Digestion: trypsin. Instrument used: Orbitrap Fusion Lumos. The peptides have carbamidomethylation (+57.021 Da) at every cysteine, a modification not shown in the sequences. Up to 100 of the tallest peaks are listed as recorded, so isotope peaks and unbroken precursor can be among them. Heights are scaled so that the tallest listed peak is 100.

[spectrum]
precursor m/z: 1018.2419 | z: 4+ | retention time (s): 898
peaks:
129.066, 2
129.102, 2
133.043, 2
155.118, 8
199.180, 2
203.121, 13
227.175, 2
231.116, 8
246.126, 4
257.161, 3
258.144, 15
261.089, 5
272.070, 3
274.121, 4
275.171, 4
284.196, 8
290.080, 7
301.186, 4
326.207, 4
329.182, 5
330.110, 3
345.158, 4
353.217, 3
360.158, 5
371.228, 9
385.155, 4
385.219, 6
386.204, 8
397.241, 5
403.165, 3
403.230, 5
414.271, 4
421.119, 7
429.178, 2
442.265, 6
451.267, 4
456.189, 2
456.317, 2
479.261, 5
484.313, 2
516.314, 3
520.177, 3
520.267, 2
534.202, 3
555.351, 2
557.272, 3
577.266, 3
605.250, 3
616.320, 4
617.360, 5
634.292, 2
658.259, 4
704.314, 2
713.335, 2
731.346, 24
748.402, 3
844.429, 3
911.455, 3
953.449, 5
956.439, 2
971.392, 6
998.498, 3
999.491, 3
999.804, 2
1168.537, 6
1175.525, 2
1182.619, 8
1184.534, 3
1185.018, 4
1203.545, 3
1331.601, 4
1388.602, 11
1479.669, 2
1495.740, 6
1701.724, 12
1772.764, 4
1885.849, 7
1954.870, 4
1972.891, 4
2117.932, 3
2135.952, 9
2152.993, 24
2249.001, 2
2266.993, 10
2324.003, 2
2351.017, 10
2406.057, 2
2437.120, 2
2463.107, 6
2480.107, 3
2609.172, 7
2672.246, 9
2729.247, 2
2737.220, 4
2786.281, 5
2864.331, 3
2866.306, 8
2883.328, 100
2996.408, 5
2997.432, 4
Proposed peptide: VMECLASGILLPGGPGLHDPCERDPTDALSYMTIQQK
Match confidence: 99%
Also possible: nothing close
Modifications: only the fixed ones
Molecular formula: C174H281N47O57S4
Precursor error: -0.8 ppm
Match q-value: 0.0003
Residues whose order the peaks leave open: V1-M2, C4-A6, S7-L10, G14-P15, G16-D19, P20-P25, T26-D27, A28-L29, Q36-K37
Assignments: {"129.102": "y1-H2O", "133.043": "imm C(cam)", "199.180": "int. IL-CO", "203.121": "a2", "227.175": "int. IL", "231.116": "b2", "246.126": "int. CL-CO", "257.161": "y2-H2O", "258.144": "y2-NH3", "261.089": "int. ME", "272.070": "int. EC-H2O", "274.121": "int. CL", "275.171": "y2", "284.196": "int. GIL", "290.080": "int. EC", "329.182": "int. LASG", "345.158": "int. CLA", "360.158": "b3", "371.228": "int. SGIL", "385.155": "int. ECL-H2O", "385.219": "y3-H2O", "386.204": "y3-NH3", "403.165": "int. ECL", "403.230": "y3", "421.119": "int. MEC", "479.261": "int. PGGPGL", "516.314": "y4", "534.202": "int. MECL", "617.360": "y5", "658.259": "int. PCERD", "704.314": "b6", "748.402": "y6", "911.455": "y7", "998.498": "y8", "999.491": "y27^3", "1182.619": "y10", "1495.740": "b15", "2135.952": "y18-NH3", "2152.993": "y18", "2672.246": "b25", "2729.247": "y24", "2786.281": "y25", "2866.306": "y26-NH3", "2883.328": "y26", "2996.408": "y27", "2997.432": "y27 13C"}